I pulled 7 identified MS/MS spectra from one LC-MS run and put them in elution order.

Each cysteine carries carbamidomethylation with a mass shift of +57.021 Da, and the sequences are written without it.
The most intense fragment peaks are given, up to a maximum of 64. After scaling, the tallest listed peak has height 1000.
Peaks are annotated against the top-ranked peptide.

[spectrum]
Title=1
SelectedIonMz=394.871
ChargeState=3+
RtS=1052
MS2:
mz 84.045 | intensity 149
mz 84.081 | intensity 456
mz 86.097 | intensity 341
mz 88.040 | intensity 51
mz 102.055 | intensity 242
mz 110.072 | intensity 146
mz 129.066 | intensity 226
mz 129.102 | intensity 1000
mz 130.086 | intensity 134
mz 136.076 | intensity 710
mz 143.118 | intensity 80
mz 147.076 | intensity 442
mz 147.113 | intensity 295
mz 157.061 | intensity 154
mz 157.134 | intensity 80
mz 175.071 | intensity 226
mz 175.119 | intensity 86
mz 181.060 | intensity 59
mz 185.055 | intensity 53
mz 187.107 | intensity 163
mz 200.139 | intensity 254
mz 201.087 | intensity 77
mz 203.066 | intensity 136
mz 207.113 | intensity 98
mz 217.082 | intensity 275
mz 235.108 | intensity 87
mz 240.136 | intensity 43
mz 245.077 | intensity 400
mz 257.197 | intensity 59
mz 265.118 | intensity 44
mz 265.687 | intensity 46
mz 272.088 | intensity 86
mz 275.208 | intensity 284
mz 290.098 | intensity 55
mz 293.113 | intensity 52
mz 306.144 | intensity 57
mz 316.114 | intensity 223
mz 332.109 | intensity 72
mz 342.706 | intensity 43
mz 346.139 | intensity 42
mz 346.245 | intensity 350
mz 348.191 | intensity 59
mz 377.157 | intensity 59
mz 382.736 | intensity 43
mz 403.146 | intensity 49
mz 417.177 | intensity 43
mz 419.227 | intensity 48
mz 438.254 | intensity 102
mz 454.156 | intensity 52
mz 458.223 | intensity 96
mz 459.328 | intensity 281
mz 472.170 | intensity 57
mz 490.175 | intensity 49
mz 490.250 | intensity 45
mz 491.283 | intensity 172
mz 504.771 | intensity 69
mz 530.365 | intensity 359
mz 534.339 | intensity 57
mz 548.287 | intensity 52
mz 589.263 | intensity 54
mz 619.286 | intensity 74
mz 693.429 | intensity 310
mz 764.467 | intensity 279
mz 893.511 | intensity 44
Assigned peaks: 147.113 -> y1; 275.208 -> y2; 346.245 -> y3; 459.328 -> y4; 530.365 -> y5; 265.687 -> y5 2+; 693.429 -> y6; 764.467 -> y7; 382.736 -> y7 2+; 893.511 -> y8; 504.771 -> y9 2+; 548.287 -> y10 2+; 175.071 -> b2; 290.098 -> b3; 490.175 -> b5; 129.102 -> y1-H2O; 130.086 -> y1-NH3; 257.197 -> y2-H2O; 438.254 -> y8-H2O 2+; 157.061 -> b2-H2O; 272.088 -> b3-H2O; 472.170 -> b5-H2O; 147.076 -> a2; 185.055 -> internal-SD-H2O; 200.139 -> internal-AK; 201.087 -> internal-EA; 203.066 -> internal-SD; 207.113 -> internal-AY-CO; 217.082 -> internal-DE-CO; 235.108 -> internal-AY; 245.077 -> internal-DE; 306.144 -> internal-AYA; 316.114 -> internal-DEA; 332.109 -> internal-SDE; 348.191 -> internal-YAI; 403.146 -> internal-SDEA; 419.227 -> internal-AYAI; 84.045 -> immonium E-H2O; 84.081 -> immonium K-NH3; 86.097 -> immonium L/I; 88.040 -> immonium D; 102.055 -> immonium E; 136.076 -> immonium Y
Peptide call: SSDEAYAIAKK
P(correct): 99%
Formula: C51H83N13O19
Organism: Mus musculus

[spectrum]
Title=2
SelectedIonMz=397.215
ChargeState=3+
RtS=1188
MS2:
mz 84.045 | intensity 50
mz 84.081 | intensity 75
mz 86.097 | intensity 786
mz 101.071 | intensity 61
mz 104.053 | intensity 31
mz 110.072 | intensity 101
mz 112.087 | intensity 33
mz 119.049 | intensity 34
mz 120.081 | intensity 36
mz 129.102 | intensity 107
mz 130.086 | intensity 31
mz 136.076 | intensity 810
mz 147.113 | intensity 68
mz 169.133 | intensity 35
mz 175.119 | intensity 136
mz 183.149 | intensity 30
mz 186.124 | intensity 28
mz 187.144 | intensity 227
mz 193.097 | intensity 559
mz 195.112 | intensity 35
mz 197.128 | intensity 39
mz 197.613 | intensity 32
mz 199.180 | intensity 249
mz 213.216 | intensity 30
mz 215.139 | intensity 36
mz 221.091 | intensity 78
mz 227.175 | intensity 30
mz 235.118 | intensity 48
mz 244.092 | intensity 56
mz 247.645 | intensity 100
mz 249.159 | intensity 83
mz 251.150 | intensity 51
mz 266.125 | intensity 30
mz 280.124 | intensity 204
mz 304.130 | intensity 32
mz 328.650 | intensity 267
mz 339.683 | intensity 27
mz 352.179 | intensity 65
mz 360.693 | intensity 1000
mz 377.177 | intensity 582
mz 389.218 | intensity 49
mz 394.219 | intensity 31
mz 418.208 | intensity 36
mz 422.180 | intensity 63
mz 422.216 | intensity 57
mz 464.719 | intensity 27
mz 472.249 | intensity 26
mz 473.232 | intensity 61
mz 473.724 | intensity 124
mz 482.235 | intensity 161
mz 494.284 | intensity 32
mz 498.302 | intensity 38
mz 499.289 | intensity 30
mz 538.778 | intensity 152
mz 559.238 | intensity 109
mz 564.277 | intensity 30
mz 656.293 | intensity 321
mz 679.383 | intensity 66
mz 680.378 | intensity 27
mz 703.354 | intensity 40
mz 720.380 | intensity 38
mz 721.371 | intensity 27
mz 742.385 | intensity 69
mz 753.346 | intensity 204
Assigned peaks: 175.119 -> y1; 494.284 -> y3; 247.645 -> y3 2+; 720.380 -> y5; 360.693 -> y5 2+; 418.208 -> y6 2+; 482.235 -> y7 2+; 538.778 -> y8 2+; 227.175 -> b2; 703.354 -> y5-NH3; 352.179 -> y5-NH3 2+; 473.232 -> y7-H2O 2+; 473.724 -> y7-NH3 2+; 199.180 -> a2; 244.092 -> internal-QD; 84.045 -> immonium E-H2O; 86.097 -> immonium L/I; 101.071 -> immonium Q; 112.087 -> immonium R-NH3; 136.076 -> immonium Y
Peptide call: IIQDPEYRR
P(correct): 99%
Formula: C52H84N16O16
Organism: Mus musculus
Another precursor seems to contribute: GYTLPPHCSR (3+, m/z 396.53): 221.091 -> b2; 422.180 -> y3; 559.238 -> y4; 656.293 -> y5; 753.346 -> y6

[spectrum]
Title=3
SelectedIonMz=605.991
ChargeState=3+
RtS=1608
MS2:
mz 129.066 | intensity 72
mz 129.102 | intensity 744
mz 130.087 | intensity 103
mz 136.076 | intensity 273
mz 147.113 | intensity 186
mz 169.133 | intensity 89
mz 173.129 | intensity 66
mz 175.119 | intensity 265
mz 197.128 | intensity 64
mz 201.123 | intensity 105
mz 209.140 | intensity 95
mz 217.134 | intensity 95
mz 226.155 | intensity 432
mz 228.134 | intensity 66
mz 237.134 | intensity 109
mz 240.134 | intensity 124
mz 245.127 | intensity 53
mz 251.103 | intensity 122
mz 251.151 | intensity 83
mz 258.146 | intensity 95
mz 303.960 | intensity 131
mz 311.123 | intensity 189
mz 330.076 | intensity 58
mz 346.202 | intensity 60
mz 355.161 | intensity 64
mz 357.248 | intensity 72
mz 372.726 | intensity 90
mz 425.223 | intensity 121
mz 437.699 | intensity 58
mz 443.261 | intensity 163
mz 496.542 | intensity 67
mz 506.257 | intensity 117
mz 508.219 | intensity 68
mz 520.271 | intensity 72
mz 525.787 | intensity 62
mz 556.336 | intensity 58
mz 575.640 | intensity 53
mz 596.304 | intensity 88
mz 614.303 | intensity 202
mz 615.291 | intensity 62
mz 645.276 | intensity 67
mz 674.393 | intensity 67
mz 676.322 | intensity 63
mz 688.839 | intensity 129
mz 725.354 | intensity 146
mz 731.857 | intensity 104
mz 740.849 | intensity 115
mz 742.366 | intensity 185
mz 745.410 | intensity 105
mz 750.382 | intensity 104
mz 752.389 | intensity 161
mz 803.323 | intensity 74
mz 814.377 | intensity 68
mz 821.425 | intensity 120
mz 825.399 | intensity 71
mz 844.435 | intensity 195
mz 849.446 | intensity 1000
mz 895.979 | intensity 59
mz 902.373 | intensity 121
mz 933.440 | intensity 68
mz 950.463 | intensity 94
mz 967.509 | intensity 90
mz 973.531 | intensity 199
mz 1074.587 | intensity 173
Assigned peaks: 175.119 -> y1; 506.257 -> y4; 752.389 -> y6; 849.446 -> y7; 425.223 -> y7 2+; 1074.587 -> y9; 844.435 -> y14 2+; 258.146 -> b2; 614.303 -> b5; 742.366 -> b6; 967.509 -> b8; 821.425 -> b14 2+; 240.134 -> b2-H2O; 355.161 -> b3-NH3; 596.304 -> b5-H2O; 725.354 -> b6-NH3
Peptide call: KENLEQPKPFVTTER
P(correct): 99%
Formula: C80H130N22O26
Organism: Mus musculus

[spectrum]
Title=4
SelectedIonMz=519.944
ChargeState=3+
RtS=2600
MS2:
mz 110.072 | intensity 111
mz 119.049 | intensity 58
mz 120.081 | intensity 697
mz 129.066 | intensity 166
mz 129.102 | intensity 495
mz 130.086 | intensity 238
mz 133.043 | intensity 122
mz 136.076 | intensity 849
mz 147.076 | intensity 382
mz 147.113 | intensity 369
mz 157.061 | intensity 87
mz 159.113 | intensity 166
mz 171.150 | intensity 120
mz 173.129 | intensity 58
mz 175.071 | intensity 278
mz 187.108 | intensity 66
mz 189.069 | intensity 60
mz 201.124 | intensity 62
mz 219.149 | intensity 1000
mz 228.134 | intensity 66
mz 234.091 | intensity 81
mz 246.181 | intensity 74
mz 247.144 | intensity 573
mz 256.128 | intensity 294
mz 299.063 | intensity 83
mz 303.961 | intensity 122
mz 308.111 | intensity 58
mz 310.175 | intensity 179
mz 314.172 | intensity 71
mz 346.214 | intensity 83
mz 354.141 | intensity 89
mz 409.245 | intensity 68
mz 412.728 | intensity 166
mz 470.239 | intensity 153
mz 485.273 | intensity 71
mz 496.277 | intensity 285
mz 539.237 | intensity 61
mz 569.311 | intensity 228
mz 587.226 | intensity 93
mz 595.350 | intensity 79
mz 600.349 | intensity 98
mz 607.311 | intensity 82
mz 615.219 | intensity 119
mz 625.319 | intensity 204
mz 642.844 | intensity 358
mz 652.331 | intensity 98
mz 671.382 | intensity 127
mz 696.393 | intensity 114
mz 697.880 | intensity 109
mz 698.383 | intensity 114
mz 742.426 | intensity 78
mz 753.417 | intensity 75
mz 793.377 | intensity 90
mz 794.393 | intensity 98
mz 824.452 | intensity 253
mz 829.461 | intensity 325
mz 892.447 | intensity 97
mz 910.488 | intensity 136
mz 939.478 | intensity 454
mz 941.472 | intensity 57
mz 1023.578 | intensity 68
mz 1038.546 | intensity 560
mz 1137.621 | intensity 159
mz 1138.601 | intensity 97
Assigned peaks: 147.113 -> y1; 246.181 -> y2; 409.245 -> y3; 496.277 -> y4; 625.319 -> y5; 753.417 -> y6; 824.452 -> y7; 412.728 -> y7 2+; 939.478 -> y8; 470.239 -> y8 2+; 1038.546 -> y9; 1137.621 -> y10; 569.311 -> y10 2+; 642.844 -> y11 2+; 175.071 -> b2; 129.102 -> y1-H2O; 130.086 -> y1-NH3; 607.311 -> y5-H2O; 157.061 -> b2-H2O; 256.128 -> b3-H2O; 147.076 -> a2; 159.113 -> internal-SV-CO; 187.108 -> internal-SV; 219.149 -> internal-VF-CO; 247.144 -> internal-VF; 314.172 -> internal-VVD; 346.214 -> internal-VFV; 120.081 -> immonium F; 136.076 -> immonium Y
Peptide call: SSVFVVDAKESYVK
P(correct): 99%
Formula: C71H112N16O23
Organism: Mus musculus
Another precursor seems to contribute: CTTDHISAAGPWLK (3+, m/z 519.59): 600.349 -> y5; 615.219 -> b5; 671.382 -> y6; 742.426 -> y7; 829.461 -> y8

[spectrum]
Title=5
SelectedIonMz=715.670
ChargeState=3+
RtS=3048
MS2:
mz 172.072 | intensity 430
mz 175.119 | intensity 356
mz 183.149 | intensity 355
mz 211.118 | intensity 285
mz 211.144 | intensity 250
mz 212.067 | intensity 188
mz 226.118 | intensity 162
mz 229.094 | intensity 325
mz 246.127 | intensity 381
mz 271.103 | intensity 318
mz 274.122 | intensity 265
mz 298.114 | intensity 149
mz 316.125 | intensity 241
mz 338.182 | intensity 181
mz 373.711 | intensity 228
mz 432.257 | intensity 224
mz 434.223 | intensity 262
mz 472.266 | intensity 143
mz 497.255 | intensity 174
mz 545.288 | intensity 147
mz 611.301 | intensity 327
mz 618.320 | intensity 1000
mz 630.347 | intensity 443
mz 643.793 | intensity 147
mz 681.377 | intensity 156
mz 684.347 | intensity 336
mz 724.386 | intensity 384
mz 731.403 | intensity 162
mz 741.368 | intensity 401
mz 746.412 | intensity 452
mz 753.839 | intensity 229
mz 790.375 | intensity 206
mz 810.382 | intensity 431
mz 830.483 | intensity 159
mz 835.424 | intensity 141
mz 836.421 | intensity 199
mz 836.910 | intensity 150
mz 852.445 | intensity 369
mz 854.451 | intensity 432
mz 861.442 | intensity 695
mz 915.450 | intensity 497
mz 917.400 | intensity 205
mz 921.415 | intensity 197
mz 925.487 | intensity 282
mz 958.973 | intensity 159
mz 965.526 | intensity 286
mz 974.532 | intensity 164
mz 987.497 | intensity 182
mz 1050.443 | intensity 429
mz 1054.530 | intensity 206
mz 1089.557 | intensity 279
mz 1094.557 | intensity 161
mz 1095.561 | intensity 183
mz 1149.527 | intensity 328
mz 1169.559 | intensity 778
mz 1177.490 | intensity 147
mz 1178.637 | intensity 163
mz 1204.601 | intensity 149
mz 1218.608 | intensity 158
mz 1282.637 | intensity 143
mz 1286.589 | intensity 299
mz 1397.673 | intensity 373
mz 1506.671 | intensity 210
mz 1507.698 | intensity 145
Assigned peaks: 434.223 -> y4; 630.347 -> y6; 790.375 -> y7; 921.415 -> y8; 1149.527 -> y10; 1286.589 -> y11; 643.793 -> y11 2+; 1506.671 -> y13; 753.839 -> y13 2+; 810.382 -> y14 2+; 915.450 -> y16 2+; 958.973 -> y17 2+; 172.072 -> b2; 229.094 -> b3; 316.125 -> b4; 1095.561 -> b11; 212.067 -> b3-NH3; 298.114 -> b4-H2O; 681.377 -> internal-PIIGYH
Peptide call: NGGSPIIGYHVEMCPVGTEK
P(correct): 90%
Formula: C92H145N25O30S2
Organism: Mus musculus
Another precursor seems to contribute: ARPFPDGLAEDIDKGEVSAR (3+, m/z 715.03): 175.119 -> y1; 432.257 -> y4; 472.266 -> b4; 618.320 -> y6; 684.347 -> b6; 741.368 -> b7; 746.412 -> y7; 854.451 -> b8; 861.442 -> y8; 925.487 -> b9; 974.532 -> y9; 1054.530 -> b10; 1089.557 -> y10; 1169.559 -> b11; 1282.637 -> b12; 1397.673 -> b13

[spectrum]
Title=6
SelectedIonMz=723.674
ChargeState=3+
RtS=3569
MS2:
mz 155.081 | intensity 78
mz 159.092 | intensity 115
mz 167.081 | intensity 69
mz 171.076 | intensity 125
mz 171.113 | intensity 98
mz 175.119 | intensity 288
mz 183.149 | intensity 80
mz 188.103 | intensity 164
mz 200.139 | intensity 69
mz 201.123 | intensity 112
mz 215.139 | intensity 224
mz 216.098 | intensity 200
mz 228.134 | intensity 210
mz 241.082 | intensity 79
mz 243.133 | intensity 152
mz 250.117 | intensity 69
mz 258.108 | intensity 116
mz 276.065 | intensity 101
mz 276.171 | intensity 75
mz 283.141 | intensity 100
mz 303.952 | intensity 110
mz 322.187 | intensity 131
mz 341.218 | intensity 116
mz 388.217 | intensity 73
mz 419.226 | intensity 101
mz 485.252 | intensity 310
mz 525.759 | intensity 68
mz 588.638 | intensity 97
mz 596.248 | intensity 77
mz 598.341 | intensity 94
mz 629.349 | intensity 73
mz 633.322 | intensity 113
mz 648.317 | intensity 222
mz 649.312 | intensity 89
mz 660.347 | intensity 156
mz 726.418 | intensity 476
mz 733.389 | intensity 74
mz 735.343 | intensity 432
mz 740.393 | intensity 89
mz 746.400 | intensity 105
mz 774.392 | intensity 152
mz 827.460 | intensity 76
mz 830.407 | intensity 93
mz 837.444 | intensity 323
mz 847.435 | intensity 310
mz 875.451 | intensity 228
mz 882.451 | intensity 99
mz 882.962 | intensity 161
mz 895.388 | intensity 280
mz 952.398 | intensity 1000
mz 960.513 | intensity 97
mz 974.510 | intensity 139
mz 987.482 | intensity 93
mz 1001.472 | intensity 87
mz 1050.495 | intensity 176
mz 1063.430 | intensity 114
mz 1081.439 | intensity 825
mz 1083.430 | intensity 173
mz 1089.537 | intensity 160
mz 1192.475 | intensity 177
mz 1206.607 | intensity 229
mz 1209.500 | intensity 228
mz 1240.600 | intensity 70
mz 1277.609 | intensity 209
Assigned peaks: 175.119 -> y1; 322.187 -> y2; 485.252 -> y3; 243.133 -> y3 2+; 648.317 -> y4; 735.343 -> y5; 895.388 -> y6; 952.398 -> y7; 1081.439 -> y8; 1209.500 -> y9; 216.098 -> b2; 733.389 -> b6; 847.435 -> b7; 960.513 -> b8; 1063.430 -> y8-H2O; 1192.475 -> y9-NH3; 596.248 -> y9-H2O 2+; 830.407 -> b7-NH3; 188.103 -> a2; 200.139 -> internal-NL-CO; 228.134 -> internal-NL; 258.108 -> internal-QE; 276.171 -> internal-FK
Peptide call: NTFKIENLQEGCSYYFR
P(correct): 99%
Formula: C97H141N25O30S
Organism: Mus musculus

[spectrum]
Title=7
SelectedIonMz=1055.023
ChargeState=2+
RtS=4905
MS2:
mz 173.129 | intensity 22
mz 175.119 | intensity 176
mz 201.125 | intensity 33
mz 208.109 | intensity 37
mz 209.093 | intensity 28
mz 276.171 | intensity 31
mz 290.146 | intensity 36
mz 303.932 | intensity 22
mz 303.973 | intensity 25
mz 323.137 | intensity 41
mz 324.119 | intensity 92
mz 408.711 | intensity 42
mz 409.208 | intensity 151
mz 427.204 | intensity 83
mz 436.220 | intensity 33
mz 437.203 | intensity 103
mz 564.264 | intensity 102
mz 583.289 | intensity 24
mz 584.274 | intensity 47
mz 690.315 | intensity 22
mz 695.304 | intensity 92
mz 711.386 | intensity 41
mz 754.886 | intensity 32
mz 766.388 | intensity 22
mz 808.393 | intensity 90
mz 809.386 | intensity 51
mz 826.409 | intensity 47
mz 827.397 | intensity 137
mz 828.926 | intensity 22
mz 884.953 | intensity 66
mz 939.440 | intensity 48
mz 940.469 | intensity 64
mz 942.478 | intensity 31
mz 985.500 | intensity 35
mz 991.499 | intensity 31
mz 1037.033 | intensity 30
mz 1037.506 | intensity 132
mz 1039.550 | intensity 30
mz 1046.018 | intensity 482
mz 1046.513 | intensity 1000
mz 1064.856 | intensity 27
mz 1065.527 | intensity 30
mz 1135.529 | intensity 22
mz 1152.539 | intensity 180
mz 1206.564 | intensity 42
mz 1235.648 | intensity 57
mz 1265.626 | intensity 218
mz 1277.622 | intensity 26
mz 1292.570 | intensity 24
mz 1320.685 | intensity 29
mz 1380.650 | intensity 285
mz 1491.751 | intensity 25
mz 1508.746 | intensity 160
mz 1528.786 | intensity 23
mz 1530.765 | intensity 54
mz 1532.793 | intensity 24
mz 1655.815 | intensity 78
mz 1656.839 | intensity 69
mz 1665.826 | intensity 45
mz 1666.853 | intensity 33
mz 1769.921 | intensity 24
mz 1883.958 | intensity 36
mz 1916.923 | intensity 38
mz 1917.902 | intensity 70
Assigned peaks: 175.119 -> y1; 290.146 -> y2; 427.204 -> y3; 564.264 -> y4; 695.304 -> y5; 808.393 -> y6; 1152.539 -> y9; 1265.626 -> y10; 1380.650 -> y11; 1508.746 -> y12; 1655.815 -> y13; 884.953 -> y14 2+; 208.109 -> b2-H2O; 209.093 -> b2-NH3; 323.137 -> b3-H2O; 324.119 -> b3-NH3; 436.220 -> b4-H2O; 437.203 -> b4-NH3; 583.289 -> b5-H2O; 584.274 -> b5-NH3; 711.386 -> b6-H2O; 826.409 -> b7-H2O; 827.397 -> b7-NH3; 940.469 -> b8-NH3; 1039.550 -> b9-NH3; 1665.826 -> b14-NH3; 1916.923 -> b16-H2O; 1917.902 -> b16-NH3; 1046.018 -> precursor-H2O 2+; 1046.513 -> precursor-NH3 2+; 276.171 -> internal-FK
Peptide call: QPDLFKDIVNMLMHHDR
P(correct): 99%
Formula: C92H145N27O26S2

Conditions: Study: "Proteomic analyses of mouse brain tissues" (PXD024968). The sample originates from Mus musculus. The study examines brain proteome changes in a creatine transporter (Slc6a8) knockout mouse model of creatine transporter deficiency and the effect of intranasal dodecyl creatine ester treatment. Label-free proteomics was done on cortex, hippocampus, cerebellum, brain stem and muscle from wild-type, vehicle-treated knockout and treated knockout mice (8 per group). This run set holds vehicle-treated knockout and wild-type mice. Digestion was done with trypsin. MS instrument: Q Exactive HF | fragmentation: HCD.